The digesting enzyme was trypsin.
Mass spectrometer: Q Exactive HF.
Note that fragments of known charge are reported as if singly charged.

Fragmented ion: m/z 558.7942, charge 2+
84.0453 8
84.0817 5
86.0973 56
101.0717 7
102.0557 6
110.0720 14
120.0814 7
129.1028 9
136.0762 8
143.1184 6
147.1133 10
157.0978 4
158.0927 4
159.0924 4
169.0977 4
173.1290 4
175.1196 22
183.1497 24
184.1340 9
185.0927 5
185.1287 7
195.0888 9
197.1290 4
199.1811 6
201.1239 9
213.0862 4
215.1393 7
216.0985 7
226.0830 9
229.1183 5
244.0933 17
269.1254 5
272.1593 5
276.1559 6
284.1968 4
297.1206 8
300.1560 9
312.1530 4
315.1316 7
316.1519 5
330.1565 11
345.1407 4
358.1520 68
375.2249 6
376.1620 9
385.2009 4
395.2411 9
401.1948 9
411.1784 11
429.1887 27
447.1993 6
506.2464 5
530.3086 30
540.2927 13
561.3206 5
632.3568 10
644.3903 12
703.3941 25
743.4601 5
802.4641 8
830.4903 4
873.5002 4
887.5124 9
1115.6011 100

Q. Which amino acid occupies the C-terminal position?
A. R (arginine).

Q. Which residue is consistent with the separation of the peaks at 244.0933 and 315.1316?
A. With a residue mass of 71.0371, alanine (A) matches the gap of 71.0383.

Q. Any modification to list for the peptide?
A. None to report.

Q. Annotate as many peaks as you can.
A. 175.12 y1 +R | 561.32 y5 | 632.36 y6 +A | 703.39 y7 +A | 802.46 y8 +V | 873.50 y9 +A | 244.09 b2 +EN | 315.13 b3 +A | 158.09 y1-NH3 | 226.08 b2-H2O | 297.12 b3-H2O | 102.06 a1 | 216.10 a2 | 84.05 immonium E-H2O | 86.10 immonium L/I

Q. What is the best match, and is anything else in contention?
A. ENAVAAALAMR (99%)

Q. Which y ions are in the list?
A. y1, y5, y6, y7, y8 and y9.

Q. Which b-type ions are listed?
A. b2 and b3.

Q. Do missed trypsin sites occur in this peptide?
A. Missed sites: 0.